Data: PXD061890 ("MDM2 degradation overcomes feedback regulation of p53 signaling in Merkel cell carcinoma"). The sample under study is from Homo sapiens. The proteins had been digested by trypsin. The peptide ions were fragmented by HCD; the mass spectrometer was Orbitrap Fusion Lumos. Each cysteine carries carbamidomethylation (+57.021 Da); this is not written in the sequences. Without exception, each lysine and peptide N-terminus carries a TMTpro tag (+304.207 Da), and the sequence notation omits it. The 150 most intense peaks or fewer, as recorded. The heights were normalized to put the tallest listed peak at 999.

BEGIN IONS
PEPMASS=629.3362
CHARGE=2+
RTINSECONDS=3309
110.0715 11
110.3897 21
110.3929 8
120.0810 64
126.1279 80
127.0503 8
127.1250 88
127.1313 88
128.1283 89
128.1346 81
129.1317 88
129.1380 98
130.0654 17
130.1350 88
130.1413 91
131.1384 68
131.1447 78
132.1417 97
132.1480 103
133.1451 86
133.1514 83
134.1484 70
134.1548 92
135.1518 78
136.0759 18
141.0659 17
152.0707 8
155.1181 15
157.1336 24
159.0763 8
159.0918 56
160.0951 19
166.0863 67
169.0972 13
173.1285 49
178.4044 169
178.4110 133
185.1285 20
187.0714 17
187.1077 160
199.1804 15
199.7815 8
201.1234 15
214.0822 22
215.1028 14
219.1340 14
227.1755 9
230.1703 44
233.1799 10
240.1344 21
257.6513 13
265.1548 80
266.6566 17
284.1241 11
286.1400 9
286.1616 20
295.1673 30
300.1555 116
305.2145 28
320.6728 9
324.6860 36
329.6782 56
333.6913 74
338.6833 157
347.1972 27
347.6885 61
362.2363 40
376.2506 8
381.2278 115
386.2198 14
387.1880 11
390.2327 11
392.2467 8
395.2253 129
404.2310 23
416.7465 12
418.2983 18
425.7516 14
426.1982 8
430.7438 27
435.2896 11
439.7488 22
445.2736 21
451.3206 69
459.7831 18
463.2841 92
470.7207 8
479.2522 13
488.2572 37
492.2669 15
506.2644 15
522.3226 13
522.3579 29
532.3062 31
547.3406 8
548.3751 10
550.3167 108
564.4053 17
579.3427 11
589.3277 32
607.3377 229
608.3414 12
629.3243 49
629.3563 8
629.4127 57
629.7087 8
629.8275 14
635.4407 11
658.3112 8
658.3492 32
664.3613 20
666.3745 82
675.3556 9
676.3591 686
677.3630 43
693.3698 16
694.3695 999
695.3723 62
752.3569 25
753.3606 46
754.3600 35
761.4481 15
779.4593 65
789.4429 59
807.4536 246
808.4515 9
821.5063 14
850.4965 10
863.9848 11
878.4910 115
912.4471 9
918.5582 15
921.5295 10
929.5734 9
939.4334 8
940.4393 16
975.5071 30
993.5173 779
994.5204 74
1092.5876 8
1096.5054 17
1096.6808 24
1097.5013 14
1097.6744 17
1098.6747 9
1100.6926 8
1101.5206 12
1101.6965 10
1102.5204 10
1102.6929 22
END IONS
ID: GTSGSLADVF
Estimated confidence: 0.99
Modifications: only the fixed ones | Formula: C49[13C]7H89N11[15N]2O19 | Error: +0.4 ppm | Matched intensity: 72% | Bond coverage: 9 of 9 | Taxon: Homo sapiens | Residues the ladder does not order: none
Fragment matches: b5 at 694.3695 | b8 at 993.5173 | b5-H2O at 676.3591 | b6 at 807.4536 | b4 at 607.3377 | internal DV-CO at 187.1077 | internal LAD at 300.1555 | b7 at 878.4910 | b3 at 550.3167 | tag reporter at 132.1480 | tag reporter at 129.1380 | tag reporter at 132.1417 | tag reporter at 134.1548 | b2 at 463.2841 | tag reporter at 130.1413 | tag reporter at 128.1283 | tag reporter at 129.1317 | tag reporter at 127.1313 | tag reporter at 127.1250 | tag reporter at 130.1350 | tag reporter at 133.1451 | tag reporter at 133.1514 | a5 at 666.3745 | tag reporter at 128.1346 | y2 at 265.1548 | tag reporter at 126.1279 | tag reporter at 131.1447 | tag reporter at 135.1518 | b8 isotope at 994.5204 | tag reporter at 134.1484 | tag reporter at 131.1384 | y1 at 166.0863 | a6 at 779.4593 | immonium F at 120.0810 | b5 isotope at 695.3723 | b6-H2O at 789.4429 | internal SL-CO at 173.1285 | b5-H2O isotope at 677.3630 | b1 at 362.2363 | b4-H2O at 589.3277 | b3-H2O at 532.3062 | b8-H2O at 975.5071 | intact tag at 305.2145 | internal LA-CO at 157.1336 | b2-H2O at 445.2736 | internal LA at 185.1285 | internal AD at 187.0714 | internal SL at 201.1234 | internal DV at 215.1028 | a3 at 522.3226 | b4 isotope at 608.3414 | a2 at 435.2896 | internal SLAD at 387.1880 | a4 at 579.3427 | a7 at 850.4965 | b6 isotope at 808.4515 | internal ADV at 286.1400 | b9 at 1092.5876 | internal AD-CO at 159.0763